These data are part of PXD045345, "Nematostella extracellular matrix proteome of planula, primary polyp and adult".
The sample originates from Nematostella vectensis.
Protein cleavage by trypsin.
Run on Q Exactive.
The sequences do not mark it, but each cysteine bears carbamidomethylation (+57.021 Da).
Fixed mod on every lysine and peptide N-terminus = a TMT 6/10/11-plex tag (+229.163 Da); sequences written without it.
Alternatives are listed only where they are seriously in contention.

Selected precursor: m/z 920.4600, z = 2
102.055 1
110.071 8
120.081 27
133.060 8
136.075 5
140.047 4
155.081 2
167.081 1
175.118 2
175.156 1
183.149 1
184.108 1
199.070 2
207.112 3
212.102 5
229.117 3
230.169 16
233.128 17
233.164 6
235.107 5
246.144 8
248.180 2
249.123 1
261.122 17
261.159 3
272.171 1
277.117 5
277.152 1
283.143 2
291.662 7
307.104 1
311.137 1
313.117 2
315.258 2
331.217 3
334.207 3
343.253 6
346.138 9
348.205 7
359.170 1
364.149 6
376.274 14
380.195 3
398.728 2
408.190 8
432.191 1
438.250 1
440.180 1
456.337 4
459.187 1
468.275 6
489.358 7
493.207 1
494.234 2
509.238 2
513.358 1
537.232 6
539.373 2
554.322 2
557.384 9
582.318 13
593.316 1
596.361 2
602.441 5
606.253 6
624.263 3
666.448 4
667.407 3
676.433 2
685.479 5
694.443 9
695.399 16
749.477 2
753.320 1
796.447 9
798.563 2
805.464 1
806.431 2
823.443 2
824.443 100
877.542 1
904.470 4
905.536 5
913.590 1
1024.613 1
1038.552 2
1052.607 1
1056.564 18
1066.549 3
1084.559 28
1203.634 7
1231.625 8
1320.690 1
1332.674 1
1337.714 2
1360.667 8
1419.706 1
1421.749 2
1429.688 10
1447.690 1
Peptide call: THNLEPYFESFIN 0.99
Theoretical neutral mass: 1838.9042 Da | Precursor error: +0.7 ppm | Matched intensity: 72% | Bonds covered: 11 of 12 | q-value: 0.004 | Observed mass: 1838.905 Da | Cleavage: one end was not made by the enzyme | Order taken from the database: P6-Y7
Labelled peaks:
824.44  b5
1084.56  b7
120.08  immonium F
1056.56  a7
233.13  internal PY-28
261.12  internal PY
230.17  intact tag
695.40  b4
582.32  b3
1429.69  b10-18
346.14  internal FES-18
796.45  a5
1231.63  b8
110.07  immonium H
133.06  y1
408.19  internal PYF
246.14  y2
1360.67  b9
1203.63  a8
537.23  internal EPYF
233.16  internal FI-28
468.28  b2
364.15  internal FES
136.08  immonium Y
235.11  internal SF
277.12  internal FE
904.47  b6-17
207.11  internal SF-28
667.41  a4
229.12  y2-17
331.22  b1
1066.55  b7-18
261.16  internal FI
624.26  internal PYFES
806.43  b5-18
554.32  a3
283.14  internal YF-28
494.23  internal HNLE
311.14  internal YF
102.06  immonium E
1332.67  a9
1419.71  a10
249.12  internal FE-28
440.18  internal YFE
1447.69  b10